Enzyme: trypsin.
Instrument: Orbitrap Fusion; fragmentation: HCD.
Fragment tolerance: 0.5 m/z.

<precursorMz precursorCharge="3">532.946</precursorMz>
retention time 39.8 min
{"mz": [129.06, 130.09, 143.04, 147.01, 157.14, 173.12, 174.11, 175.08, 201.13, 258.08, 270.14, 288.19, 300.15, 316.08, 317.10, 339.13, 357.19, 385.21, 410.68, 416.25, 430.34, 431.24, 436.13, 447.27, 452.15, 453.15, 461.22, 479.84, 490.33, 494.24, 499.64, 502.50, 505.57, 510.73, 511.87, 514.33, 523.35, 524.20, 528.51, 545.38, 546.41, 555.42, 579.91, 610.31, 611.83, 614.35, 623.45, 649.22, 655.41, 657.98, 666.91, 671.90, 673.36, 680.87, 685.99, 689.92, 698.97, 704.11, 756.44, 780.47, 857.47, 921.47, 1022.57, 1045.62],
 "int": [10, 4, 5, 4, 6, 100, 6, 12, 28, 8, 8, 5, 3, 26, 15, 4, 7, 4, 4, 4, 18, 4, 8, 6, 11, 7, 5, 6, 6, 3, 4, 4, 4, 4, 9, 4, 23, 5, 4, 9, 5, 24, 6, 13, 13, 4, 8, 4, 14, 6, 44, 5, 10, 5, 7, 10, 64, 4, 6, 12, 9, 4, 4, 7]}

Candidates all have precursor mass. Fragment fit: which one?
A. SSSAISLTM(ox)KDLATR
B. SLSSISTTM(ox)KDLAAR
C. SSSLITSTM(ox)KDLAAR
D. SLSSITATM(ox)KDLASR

Option B: SLSSISTTM(ox)KDLAAR. The b and y ion matches total 5 for A, 16 for B, 10 for C and 7 for D.

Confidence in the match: 99%
Ions assigned: y1 (175.08), y4 (430.34), y5 (545.38), y6 (673.36), y7^2 (410.68), y8 (921.47), y8^2 (461.22), y9 (1022.57), y9^2 (511.87), y10^2 (555.42), y11^2 (611.83), y13^2 (698.97), b2 (201.13), b3 (288.19), y1-H2O (157.14), y3-NH3 (300.15), y8-H2O^2 (452.15), y13-H2O^2 (689.92), b3-H2O (270.14), b4-H2O (357.19), a2 (173.12), y12^2 or y6-H2O (655.41), y4+i (431.24), y5+i (546.41)